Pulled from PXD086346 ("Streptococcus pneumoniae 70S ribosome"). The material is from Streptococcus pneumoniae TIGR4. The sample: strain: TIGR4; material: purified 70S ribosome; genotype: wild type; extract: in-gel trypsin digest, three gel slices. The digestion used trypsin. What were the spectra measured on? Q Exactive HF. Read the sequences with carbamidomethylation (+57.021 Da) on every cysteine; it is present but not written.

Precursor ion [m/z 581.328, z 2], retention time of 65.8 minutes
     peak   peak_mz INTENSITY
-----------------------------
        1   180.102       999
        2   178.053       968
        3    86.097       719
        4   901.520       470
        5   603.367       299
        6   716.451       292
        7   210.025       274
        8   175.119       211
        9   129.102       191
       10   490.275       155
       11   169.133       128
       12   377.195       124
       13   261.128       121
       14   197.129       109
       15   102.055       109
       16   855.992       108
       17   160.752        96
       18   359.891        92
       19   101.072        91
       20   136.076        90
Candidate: IM[Oxidation]GQILLAMR, 99%
Theoretical neutral mass: 1160.6410 Da | Explained intensity: 46% | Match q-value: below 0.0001 | From protein: Serine/threonine-protein kinase StkP (stkP, Q97PA9) | Residues: 116-125 | Organism: Streptococcus pneumoniae | Measured neutral mass: 1160.641 Da | Order not fixed by the main ion series: I1-M2, G3-Q4, A8-M9
Peak labels: 86.10 is immonium L/I, 101.07 is immonium Q, 175.12 is y1, 197.13 is b2-CH4SO, 261.13 is b2, 377.20 is y3, 490.28 is y4, 603.37 is y5, 716.45 is y6, 901.52 is y8